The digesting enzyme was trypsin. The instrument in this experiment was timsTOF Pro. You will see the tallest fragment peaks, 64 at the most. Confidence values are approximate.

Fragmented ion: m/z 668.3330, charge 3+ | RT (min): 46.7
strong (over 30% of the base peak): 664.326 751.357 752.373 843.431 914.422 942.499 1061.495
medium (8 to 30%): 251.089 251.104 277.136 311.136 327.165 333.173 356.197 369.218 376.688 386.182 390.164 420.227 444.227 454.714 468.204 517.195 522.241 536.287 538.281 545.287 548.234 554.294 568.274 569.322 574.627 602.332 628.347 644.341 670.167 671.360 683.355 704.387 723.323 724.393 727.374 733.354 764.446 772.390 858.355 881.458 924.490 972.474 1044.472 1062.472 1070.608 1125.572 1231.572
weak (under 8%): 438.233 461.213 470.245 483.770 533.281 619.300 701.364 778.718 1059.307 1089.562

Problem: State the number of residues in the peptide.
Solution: 20 residues.

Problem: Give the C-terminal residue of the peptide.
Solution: Lysine (K).

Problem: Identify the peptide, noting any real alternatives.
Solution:
1. AFGPATVGAAVFYSPEYAGK, probability 99%

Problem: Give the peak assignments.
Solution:
YS internal 251.104
FY internal 311.136
GPAT internal 327.165
PEY internal 390.164
y4 438.233
b5 444.227
y9-H2O^2 522.241
b7 644.341
y6 664.326
b8-H2O 683.355
b8 701.364
y7-H2O 733.354
y7 751.357
b9 772.390
b10 843.431
y8 914.422
b11-H2O 924.490
b11 942.499
y9-NH3 1044.472
y9 1061.495
b12 1089.562